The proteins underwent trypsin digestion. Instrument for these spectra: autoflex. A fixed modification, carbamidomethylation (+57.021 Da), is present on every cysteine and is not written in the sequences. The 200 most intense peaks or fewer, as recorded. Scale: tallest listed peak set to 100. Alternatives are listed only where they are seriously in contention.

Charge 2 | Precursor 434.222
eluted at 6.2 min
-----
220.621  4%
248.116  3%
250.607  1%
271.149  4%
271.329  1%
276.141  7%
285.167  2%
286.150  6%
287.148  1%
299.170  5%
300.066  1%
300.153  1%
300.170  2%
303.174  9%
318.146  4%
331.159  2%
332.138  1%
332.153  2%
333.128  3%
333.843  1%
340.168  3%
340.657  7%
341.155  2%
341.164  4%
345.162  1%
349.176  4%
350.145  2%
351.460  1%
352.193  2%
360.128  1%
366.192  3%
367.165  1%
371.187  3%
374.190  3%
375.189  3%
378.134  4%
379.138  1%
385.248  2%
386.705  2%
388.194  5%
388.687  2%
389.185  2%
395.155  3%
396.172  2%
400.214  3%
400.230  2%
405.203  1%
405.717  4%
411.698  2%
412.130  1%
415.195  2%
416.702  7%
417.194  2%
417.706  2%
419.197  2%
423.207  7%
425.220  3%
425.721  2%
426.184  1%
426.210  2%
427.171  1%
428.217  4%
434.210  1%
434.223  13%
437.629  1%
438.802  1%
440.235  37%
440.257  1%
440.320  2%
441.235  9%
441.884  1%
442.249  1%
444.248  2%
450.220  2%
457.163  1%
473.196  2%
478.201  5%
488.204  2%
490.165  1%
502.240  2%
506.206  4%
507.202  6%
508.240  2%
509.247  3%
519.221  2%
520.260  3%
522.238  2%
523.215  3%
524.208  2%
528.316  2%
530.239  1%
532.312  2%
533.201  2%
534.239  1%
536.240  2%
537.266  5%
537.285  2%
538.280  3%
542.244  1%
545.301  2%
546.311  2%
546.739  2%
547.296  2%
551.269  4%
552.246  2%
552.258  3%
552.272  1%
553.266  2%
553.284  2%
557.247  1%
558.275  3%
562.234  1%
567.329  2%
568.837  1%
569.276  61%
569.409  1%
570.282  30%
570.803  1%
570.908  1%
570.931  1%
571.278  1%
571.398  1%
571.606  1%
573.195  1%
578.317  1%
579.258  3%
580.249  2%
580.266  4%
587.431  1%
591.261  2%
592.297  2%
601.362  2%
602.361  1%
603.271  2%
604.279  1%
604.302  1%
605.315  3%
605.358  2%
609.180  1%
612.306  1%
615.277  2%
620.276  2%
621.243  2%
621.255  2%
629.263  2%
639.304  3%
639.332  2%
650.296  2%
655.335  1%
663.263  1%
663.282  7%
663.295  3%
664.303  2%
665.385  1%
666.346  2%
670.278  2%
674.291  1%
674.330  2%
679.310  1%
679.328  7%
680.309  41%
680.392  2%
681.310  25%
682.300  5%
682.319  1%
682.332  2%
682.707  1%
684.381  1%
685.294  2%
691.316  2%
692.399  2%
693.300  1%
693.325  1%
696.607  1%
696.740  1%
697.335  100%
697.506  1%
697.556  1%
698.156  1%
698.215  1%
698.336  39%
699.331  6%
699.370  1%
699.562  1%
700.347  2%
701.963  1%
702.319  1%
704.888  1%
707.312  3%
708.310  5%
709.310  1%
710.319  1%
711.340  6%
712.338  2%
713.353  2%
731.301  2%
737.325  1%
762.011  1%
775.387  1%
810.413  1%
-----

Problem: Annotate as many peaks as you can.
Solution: {"303.174": "y2 +QR", "440.235": "y3 +H", "569.276": "y4 +E", "697.335": "y5 +Q", "349.176": "y5++", "810.413": "y6 +L", "405.717": "y6++", "299.170": "b3 +GLQ", "428.217": "b4 +E", "693.325": "b6 +HQ", "285.167": "y2-H2O", "286.150": "y2-NH3", "423.207": "y3-NH3", "551.269": "y4-H2O", "552.258": "y4-NH3", "276.141": "y4-H2O++", "679.328": "y5-H2O", "680.309": "y5-NH3", "340.168": "y5-H2O++", "340.657": "y5-NH3++", "425.220": "precursor-H2O++", "434.223": "precursor++", "341.155": "y5-NH3++ isotope", "425.721": "precursor-H2O++ isotope", "441.235": "y3 isotope", "552.272": "y4-H2O isotope", "553.266": "y4-NH3 isotope", "570.282": "y4 isotope", "681.310": "y5-NH3 isotope", "682.319": "y5-NH3 2nd isotope"}

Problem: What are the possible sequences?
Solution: GLQEHQR
Conf.: 99%
Also possible: -

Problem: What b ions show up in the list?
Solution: b3, b4 and b6.

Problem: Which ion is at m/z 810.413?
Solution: Ion y6 is the peak at m/z 810.413: the last 6 residues (LQEHQR), charge 1+.

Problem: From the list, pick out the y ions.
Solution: y2, y3, y4, y5 and y6.